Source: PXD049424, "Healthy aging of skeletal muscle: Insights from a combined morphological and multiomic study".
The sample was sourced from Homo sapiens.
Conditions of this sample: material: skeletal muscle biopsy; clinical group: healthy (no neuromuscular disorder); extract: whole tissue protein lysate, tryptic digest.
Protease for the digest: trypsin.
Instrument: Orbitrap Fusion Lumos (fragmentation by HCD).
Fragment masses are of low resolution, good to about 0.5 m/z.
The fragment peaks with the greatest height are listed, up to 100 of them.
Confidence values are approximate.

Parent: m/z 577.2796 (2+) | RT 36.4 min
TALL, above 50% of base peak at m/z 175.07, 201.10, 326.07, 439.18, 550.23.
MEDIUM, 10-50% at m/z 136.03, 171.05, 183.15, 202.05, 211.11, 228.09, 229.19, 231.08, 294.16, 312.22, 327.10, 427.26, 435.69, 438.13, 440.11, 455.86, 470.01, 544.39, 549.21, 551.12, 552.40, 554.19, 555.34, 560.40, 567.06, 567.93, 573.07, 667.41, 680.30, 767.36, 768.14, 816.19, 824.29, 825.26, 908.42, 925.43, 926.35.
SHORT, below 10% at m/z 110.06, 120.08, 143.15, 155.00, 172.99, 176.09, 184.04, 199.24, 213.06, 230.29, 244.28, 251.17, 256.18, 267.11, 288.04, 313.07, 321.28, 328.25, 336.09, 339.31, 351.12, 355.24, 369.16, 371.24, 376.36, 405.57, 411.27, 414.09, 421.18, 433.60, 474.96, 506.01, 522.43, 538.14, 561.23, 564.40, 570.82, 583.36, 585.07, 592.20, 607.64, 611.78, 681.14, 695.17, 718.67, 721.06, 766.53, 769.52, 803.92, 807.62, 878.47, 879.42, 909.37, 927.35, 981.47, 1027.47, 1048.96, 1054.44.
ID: EVTGSIQLC(triox)R, probability 90%
PTMs: trioxidation on C9 | Monoisotopic mass: 1152.5445 Da | Error: +0.1 ppm | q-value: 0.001 | Residues the ladder does not order: E1-V2, I6-Q7
Peak labels:
* 175.07 = y1
* 201.10 = a2
* 211.11 = b2-18
* 229.19 = b2
* 312.22 = b3-18
* 326.07 = y2
* 369.16 = b4-18
* 421.18 = y3-18
* 439.18 = y3
* 440.11 = y3 M+1
* 549.21 = y4-18
* 550.23 = y4-17
* 551.12 = y4-17 M+1
* 680.30 = y5
* 767.36 = y6
* 824.29 = y7
* 825.26 = y7 M+1
* 908.42 = y8-17
* 909.37 = y8-17 M+1
* 925.43 = y8